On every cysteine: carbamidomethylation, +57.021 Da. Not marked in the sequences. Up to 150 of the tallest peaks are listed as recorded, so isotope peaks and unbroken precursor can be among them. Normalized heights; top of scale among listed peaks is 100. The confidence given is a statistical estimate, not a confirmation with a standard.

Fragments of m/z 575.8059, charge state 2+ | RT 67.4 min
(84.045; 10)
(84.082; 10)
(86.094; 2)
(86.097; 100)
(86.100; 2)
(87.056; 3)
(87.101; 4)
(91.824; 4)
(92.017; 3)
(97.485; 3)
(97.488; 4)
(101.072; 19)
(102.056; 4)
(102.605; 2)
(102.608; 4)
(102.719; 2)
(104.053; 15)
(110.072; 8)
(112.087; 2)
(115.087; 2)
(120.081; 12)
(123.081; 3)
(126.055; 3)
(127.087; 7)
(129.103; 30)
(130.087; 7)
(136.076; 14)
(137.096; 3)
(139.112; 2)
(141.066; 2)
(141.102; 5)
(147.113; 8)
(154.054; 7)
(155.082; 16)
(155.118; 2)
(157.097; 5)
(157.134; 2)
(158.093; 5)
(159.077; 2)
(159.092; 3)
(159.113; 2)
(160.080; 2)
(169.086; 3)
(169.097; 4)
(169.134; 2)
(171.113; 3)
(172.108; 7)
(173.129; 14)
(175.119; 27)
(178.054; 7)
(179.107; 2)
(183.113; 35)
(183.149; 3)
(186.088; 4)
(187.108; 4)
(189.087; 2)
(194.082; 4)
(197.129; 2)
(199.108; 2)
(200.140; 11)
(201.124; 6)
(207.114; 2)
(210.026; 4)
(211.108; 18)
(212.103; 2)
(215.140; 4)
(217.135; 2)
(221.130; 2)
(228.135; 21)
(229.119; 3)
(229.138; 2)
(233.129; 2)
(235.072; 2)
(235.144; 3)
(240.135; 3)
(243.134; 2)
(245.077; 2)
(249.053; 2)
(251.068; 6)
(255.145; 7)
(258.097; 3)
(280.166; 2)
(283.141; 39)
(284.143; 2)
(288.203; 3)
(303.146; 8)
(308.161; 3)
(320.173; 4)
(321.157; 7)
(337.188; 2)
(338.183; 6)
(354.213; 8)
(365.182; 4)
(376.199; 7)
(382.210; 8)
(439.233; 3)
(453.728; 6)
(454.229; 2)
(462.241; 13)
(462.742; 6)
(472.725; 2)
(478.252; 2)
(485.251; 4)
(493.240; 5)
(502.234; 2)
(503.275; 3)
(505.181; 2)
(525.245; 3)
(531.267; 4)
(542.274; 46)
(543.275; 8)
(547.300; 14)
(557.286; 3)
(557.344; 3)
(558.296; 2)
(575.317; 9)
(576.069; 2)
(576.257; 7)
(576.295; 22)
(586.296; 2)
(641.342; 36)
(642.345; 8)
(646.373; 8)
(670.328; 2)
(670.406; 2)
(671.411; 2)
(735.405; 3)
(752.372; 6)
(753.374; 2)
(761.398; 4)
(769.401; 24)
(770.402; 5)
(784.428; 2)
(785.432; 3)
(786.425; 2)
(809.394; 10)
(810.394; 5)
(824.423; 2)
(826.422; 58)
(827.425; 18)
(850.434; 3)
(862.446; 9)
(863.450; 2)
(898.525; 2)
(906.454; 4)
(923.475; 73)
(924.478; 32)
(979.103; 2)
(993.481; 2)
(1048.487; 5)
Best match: LNPGQVGFYR
Certainty: 0.99
Not ruled out: none in contention
Modifications: none
Theoretical neutral mass: 1149.5931 Da
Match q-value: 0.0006
Order not fixed by the main ion series: L1-N2
Explained peaks:
Imm-Q-NH3: 84.045
Imm-L/I: 86.097
Imm-N: 87.056
Imm-L/I 13C: 87.101
Imm-Q: 101.072
Imm-R-NH3: 112.087
Imm-F: 120.081
internal PG-CO: 127.087
internal VG-CO: 129.103
Imm-Y: 136.076
internal PG: 155.082
internal VG: 157.097
y1-NH3: 158.093
y1: 175.119
internal GQ: 186.088
a2: 200.140
b2-NH3: 211.108
internal NP: 212.103
b2: 228.135
b2 13C: 229.138
internal PGQ: 283.141
internal PGQ 13C: 284.143
b3-NH3: 308.161
y2-H2O: 320.173
y2-NH3: 321.157
y2: 338.183
a4: 354.213
b4-NH3: 365.182
b4: 382.210
internal PGQVG: 439.233
y8-NH3^2: 453.728
y8-NH3^2 13C: 454.229
y8^2: 462.241
y8^2 13C: 462.742
y3: 485.251
b5-NH3: 493.240
y4-NH3: 525.245
y4: 542.274
y4 13C: 543.275
internal PGQVGF: 586.296
y5: 641.342
y5 13C: 642.345
y6-NH3: 752.372
y6-NH3 13C: 753.374
y6: 769.401
y6 13C: 770.402
y7-NH3: 809.394
y7-NH3 13C: 810.394
y7: 826.422
y7 13C: 827.425
y8-NH3: 906.454
y8: 923.475
y8 13C: 924.478

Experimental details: The digest was prepared with trypsin. Instrument: Q Exactive, HCD.